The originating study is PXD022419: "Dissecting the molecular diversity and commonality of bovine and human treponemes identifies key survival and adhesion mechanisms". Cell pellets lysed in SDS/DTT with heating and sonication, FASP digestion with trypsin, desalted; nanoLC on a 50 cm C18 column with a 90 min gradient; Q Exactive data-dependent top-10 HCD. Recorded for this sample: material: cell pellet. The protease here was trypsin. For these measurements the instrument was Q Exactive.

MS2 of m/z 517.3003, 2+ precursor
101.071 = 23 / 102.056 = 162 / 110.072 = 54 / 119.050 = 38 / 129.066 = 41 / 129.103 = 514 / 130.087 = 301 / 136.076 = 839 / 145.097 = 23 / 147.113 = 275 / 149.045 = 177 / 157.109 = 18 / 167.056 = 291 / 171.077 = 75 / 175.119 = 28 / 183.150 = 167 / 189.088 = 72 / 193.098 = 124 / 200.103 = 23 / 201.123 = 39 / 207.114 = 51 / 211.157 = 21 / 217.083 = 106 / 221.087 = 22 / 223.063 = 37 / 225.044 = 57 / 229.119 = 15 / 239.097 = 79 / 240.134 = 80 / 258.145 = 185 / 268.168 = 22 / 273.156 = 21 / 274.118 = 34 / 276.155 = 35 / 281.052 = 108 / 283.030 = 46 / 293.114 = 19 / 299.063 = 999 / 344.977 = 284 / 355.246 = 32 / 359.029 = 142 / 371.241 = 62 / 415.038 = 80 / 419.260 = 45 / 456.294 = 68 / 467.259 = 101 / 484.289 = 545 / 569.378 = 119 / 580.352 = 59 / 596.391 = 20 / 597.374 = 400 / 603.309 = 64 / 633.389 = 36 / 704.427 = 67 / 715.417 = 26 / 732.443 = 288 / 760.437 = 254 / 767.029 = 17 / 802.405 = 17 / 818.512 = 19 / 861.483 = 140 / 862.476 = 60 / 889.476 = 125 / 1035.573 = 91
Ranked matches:
- TDLATLSGKK (0.90)
PTMs: none; Theoretical neutral mass: 1032.5815 Da; Precursor mass error: +4.4 ppm; Explained intensity: 17%; Bond coverage: 5 of 9; From protein: DUF2156 domain-containing protein (FUT82_09750, A0A0B7GVK1); Residues: 128-137; Neutral mass: 1032.586 Da
Fragment annotation: y1-H2O = 129.103; y1-NH3 = 130.087; y1 = 147.113; b2 = 217.083; a2 = 189.088; y7 = 704.427; y4 = 419.260; y6 = 633.389